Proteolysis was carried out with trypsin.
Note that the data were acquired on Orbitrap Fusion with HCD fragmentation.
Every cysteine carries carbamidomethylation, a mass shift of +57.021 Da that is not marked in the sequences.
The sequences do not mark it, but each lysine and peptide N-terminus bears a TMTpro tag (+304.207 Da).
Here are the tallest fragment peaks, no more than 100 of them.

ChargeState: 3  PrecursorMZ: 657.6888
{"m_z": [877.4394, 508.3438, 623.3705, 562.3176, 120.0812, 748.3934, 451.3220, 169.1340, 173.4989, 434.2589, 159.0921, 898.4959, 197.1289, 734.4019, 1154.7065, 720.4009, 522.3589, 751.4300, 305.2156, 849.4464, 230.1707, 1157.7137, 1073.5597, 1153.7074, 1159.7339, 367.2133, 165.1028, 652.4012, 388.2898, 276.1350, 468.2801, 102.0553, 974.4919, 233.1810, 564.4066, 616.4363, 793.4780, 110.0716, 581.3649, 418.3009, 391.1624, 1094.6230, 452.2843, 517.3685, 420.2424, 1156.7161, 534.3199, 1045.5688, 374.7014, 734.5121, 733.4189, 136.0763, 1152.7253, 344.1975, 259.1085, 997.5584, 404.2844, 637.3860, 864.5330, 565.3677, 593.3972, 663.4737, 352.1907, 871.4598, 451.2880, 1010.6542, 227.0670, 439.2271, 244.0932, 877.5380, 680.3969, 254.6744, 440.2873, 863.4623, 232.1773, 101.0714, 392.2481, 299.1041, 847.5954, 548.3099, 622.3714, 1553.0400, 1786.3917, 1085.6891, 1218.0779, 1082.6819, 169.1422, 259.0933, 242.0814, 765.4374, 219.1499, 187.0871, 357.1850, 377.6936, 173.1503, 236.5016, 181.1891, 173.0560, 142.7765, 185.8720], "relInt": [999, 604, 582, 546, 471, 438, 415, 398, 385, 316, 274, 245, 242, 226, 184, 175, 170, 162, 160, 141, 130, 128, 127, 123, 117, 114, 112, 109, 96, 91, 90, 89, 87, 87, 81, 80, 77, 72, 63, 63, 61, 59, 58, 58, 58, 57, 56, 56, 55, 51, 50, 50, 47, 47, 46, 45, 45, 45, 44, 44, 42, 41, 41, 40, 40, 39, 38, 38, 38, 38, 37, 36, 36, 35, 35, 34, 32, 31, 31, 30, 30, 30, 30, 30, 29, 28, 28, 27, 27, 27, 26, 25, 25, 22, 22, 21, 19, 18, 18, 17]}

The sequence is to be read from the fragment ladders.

The precursor's neutral mass is 1970.045 Da, given m/z 657.6888 and charge 3+.

Series: y; read from: C-terminus; start: water plus a proton (19.018):
y1 451.3220: +432.3042 = K(+304.21)
y2 508.3438: +57.0218 = G
y3 623.3705: +115.0267 = D
y4 751.4300: +128.0595 = Q
y5 898.4959: +147.0659 = F
y6 997.5584: +99.0625 = V
y7 1094.6230: +97.0646 = P
Difference between MH+ and the last y ion: 876.43 = an unread stretch

b ions in order from the N-terminus, measured from a proton (1.007):
b1 434.2589: +433.2516 = E with the terminal +304.21
b2 562.3176: +128.0587 = Q
b3 748.3934: +186.0758 = W
b4 877.4394: +129.0460 = E
b5 974.4919: +97.0525 = P
b6 1073.5597: +99.0678 = V

The peptide comes out as EQWEPVFQDGK, calculated mass 1970.039 Da.

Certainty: confident
Fragment ions: 451.3220 y1, 508.3438 y2, 254.6744 y2^2+, 623.3705 y3, 751.4300 y4, 898.4959 y5, 997.5584 y6, 1094.6230 y7, 434.2589 b1, 562.3176 b2, 748.3934 b3, 877.4394 b4, 974.4919 b5, 1073.5597 b6, 733.4189 y4-H2O, 734.4019 y4-NH3, 367.2133 y4-H2O^2+, 534.3199 a2, 720.4009 a3, 849.4464 a4, 1045.5688 a6, 169.1340 int. PV-CO, 173.0560 int. DG, 197.1289 int. PV, 244.0932 int. QD, 276.1350 int. FQ, 344.1975 int. PVF, 391.1624 int. FQD, 101.0714 immonium Q, 102.0553 immonium E, 120.0812 immonium F, 159.0921 immonium W, 305.2156 whole tag